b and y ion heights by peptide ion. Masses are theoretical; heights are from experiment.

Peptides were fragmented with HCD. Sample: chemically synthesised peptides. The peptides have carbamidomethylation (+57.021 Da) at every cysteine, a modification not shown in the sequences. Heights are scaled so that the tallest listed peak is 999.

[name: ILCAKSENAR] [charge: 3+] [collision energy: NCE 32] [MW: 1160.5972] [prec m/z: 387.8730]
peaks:
175.119, 540 "y1"; 227.175, 83 "b2"; 246.156, 136 "y2"; 352.688, 156 "y6++";
360.199, 194 "y3"; 387.206, 62 "b3"; 388.206, 172 "y7++"; 468.222, 638 "y8++";
489.242, 203 "y4"; 524.764, 157 "y9++"; 576.274, 999 "y5"; 704.369, 514 "y6";
775.406, 363 "y7"; 935.436, 34 "y8"
//

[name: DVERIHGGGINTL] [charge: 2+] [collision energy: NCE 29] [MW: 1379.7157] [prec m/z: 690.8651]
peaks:
132.102, 25 "y1"; 215.103, 34 "b2"; 233.150, 169 "y2"; 344.145, 12 "b3";
347.193, 76 "y3"; 375.698, 22 "b6++"; 432.720, 51 "b8++"; 461.230, 402 "b9++";
500.246, 153 "b4"; 517.773, 288 "b10++"; 519.296, 17 "y10++"; 574.320, 19 "y6";
574.794, 999 "b11++"; 583.817, 36 "y11++"; 613.330, 206 "b5"; 625.318, 420 "b12++";
631.341, 60 "y7"; 633.352, 61 "y12++"; 750.389, 554 "b6"; 768.400, 93 "y8";
807.411, 95 "b7"; 864.432, 74 "b8"; 881.484, 27 "y9"; 921.454, 120 "b9";
1034.538, 232 "b10"; 1148.581, 109 "b11"; 1166.628, 22 "y11"
//

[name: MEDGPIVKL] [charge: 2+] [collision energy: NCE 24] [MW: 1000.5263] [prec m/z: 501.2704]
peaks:
132.102, 111 "y1"; 260.197, 284 "y2"; 261.090, 479 "b2"; 313.715, 13 "y6++";
359.265, 103 "y3"; 376.117, 87 "b3"; 433.139, 31 "b4"; 435.750, 29 "y8++";
569.402, 90 "y5"; 626.424, 223 "y6"; 643.276, 80 "b6"; 741.451, 999 "y7";
742.344, 113 "b7"; 870.493, 536 "y8"
//

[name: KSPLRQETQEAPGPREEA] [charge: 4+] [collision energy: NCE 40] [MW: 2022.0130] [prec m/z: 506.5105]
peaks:
157.097, 11 "b3++"; 216.134, 79 "b2"; 301.151, 21 "y5++"; 355.719, 15 "b6++";
378.188, 411 "y7++"; 420.240, 60 "b7++"; 470.764, 173 "b8++"; 507.267, 36 "b14+++";
534.793, 265 "b9++"; 599.315, 213 "b10++"; 601.294, 194 "y5"; 603.303, 17 "y16+++";
634.833, 44 "b11++"; 658.315, 335 "y6"; 755.368, 999 "y7"; 826.405, 32 "y8";
839.473, 24 "b7"
//

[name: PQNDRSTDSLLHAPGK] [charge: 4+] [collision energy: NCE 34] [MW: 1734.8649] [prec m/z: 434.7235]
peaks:
147.113, 416 "y1"; 204.134, 288 "y2"; 226.119, 184 "b2"; 255.145, 340 "y5++";
301.187, 999 "y3"; 306.148, 57 "b5++"; 311.687, 67 "y6++"; 340.162, 29 "b3";
372.224, 403 "y4"; 400.188, 53 "b7++"; 411.745, 49 "y8++"; 455.188, 21 "b4";
455.557, 123 "b12+++"; 457.702, 244 "b8++"; 469.259, 23 "y9++"; 479.236, 64 "b13+++";
501.218, 368 "b9++"; 504.258, 55 "y14+++"; 509.283, 202 "y5"; 530.594, 23 "b15+++";
546.945, 26 "y15+++"; 557.760, 204 "b10++"; 563.299, 21 "y11++"; 611.290, 35 "b5";
614.302, 82 "b11++"; 622.367, 105 "y6"; 641.349, 23 "y12++"; 682.831, 62 "b12++";
718.350, 38 "b13++"; 914.396, 88 "b8"; 1001.428, 203 "b9"; 1114.512, 196 "b10";
1227.596, 46 "b11"
//

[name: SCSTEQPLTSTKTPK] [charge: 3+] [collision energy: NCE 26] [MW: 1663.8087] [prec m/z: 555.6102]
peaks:
147.113, 10 "y1"; 244.166, 42 "y2"; 248.070, 271 "b2"; 331.198, 9 "y6++";
335.102, 27 "b3"; 345.213, 21 "y3"; 381.721, 21 "y7++"; 436.150, 6 "b4";
473.308, 3 "y4"; 486.790, 119 "y9++"; 550.819, 46 "y10++"; 565.192, 18 "b5";
574.356, 16 "y5"; 615.340, 74 "y11++"; 661.388, 54 "y6"; 665.864, 145 "y12++";
693.251, 61 "b6"; 709.380, 999 "y13++"; 762.436, 132 "y7"; 789.396, 31 "y14++";
790.304, 9 "b7"; 875.520, 20 "y8"; 903.388, 3 "b8"; 972.572, 158 "y9";
1100.631, 8 "y10"
//

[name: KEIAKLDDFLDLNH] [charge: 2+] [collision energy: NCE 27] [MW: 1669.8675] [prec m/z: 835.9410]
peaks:
156.077, 999 "y1"; 258.145, 96 "b2"; 270.120, 550 "y2"; 371.229, 267 "b3";
383.204, 350 "y3"; 442.266, 303 "b4"; 498.231, 232 "y4"; 570.361, 321 "b5";
611.315, 102 "y5"; 615.312, 60 "y10++"; 644.843, 130 "b11++"; 650.830, 42 "y11++";
683.445, 229 "b6"; 701.385, 71 "b12++"; 707.372, 258 "y12++"; 758.383, 357 "y6";
771.894, 218 "y13++"; 798.472, 184 "b7"; 873.410, 160 "y7"; 913.499, 225 "b8";
988.437, 289 "y8"; 1060.567, 82 "b9"; 1101.521, 375 "y9"; 1173.651, 129 "b10";
1229.616, 180 "y10"; 1288.678, 202 "b11"; 1300.653, 159 "y11"; 1401.762, 154 "b12";
1413.737, 41 "y12"; 1515.805, 147 "b13"
//

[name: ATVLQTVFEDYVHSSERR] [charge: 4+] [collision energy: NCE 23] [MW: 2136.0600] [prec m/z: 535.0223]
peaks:
166.114, 4 "y2++"; 173.092, 146 "b2"; 175.119, 5 "y1"; 272.160, 29 "b3";
331.220, 4 "y2"; 345.177, 5 "y8+++"; 383.520, 10 "y9+++"; 385.245, 38 "b4";
386.196, 10 "y6++"; 426.534, 16 "y10+++"; 435.731, 21 "y7++"; 475.557, 169 "y11+++";
508.579, 31 "y12+++"; 513.303, 24 "b5"; 517.262, 99 "y8++"; 542.262, 39 "y13+++";
574.776, 130 "y9++"; 584.948, 131 "y14+++"; 614.351, 89 "b6"; 622.643, 195 "y15+++";
639.297, 229 "y10++"; 655.666, 160 "y16+++"; 689.348, 37 "y17+++"; 712.831, 999 "y11++";
762.365, 113 "y12++"; 812.889, 318 "y13++"; 876.919, 149 "y14++"; 933.461, 27 "y15++"
//

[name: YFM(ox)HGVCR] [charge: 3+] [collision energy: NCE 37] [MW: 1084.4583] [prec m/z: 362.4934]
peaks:
175.119, 388 "y1"; 314.653, 556 "y5++"; 335.150, 159 "y2"; 388.171, 22 "y6++";
434.218, 120 "y3"; 491.239, 999 "y4"; 628.298, 407 "y5"
//

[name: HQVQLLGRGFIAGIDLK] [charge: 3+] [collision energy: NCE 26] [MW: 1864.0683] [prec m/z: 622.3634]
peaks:
147.113, 128 "y1"; 260.197, 624 "y2"; 266.125, 276 "b2"; 365.193, 50 "b3";
375.224, 42 "y3"; 466.775, 16 "b8++"; 467.274, 13 "y9++"; 493.252, 10 "b4";
545.324, 18 "y10++"; 545.329, 18 "y5"; 573.835, 15 "y11++"; 606.336, 36 "b5";
616.366, 125 "y6"; 625.362, 75 "b11++"; 630.377, 30 "y12++"; 660.880, 80 "b12++";
686.919, 32 "y13++"; 689.391, 102 "b13++"; 745.933, 33 "b14++"; 750.948, 127 "y14++";
800.483, 567 "y15++"; 803.447, 999 "b15++"; 859.989, 91 "b16++"; 864.512, 485 "y16++";
933.540, 18 "y9"
//

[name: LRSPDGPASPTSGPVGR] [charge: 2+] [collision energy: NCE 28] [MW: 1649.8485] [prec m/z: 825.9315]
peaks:
175.119, 25 "y1"; 270.192, 57 "b2"; 357.224, 29 "b3"; 569.304, 999 "b5";
626.326, 21 "b6"; 647.823, 17 "y14++"; 691.339, 23 "y15++"; 710.365, 26 "b15++";
770.416, 52 "y8"; 794.416, 17 "b8"; 857.448, 20 "y9"; 1025.537, 25 "y11";
1082.559, 828 "y12"; 1166.580, 22 "b12"; 1294.639, 27 "y14"; 1381.671, 71 "y15"
//